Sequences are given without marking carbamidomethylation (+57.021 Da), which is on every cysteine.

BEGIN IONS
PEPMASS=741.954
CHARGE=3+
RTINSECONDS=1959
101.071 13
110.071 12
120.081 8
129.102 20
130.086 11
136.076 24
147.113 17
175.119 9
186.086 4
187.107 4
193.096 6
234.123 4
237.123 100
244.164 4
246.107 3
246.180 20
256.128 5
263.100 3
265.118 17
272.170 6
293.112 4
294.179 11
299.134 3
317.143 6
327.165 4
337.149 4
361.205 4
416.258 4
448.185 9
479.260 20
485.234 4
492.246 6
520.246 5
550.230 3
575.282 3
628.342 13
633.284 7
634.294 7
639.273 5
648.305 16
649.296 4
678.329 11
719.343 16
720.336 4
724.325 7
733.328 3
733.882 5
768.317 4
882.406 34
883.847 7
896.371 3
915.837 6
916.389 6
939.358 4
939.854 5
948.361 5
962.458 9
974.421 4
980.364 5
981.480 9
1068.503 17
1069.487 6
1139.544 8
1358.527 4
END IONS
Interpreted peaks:
  101.071 imm. Q
  110.071 imm. H
  129.102 y1-H2O
  130.086 y1-NH3
  136.076 imm. Y
  147.113 y1
  237.123 a2
  246.180 y2
  265.118 b2
  361.205 y3
  492.246 y4
  575.282 y5-CH4SO
  639.273 y5
  768.317 y6
  883.847 y15-CH4SO^2+
  896.371 y7
  915.837 y15^2+
  948.361 y16-CH4SO^2+
  980.364 y16^2+
  1358.527 y11
Hits:
* TYEGM[+15.9949]MHSSCQQEM[+15.9949]MDVK (toss-up)
* TYEGMM[+15.9949]HSSCQQEM[+15.9949]MDVK (toss-up)
Protein match: Acyl-protein thioesterase 1 (LYPLA1, O75608); Location: 202-219; Precursor neutral mass: 2222.840 Da

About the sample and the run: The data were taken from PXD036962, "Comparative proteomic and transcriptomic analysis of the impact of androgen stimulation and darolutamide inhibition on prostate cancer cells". The origin of the sample is Homo sapiens. Conditions of this sample: strain: VCaP; material: prostate cancer cell line. Proteolysis: trypsin. Note that the data were acquired on Q Exactive Plus with HCD fragmentation.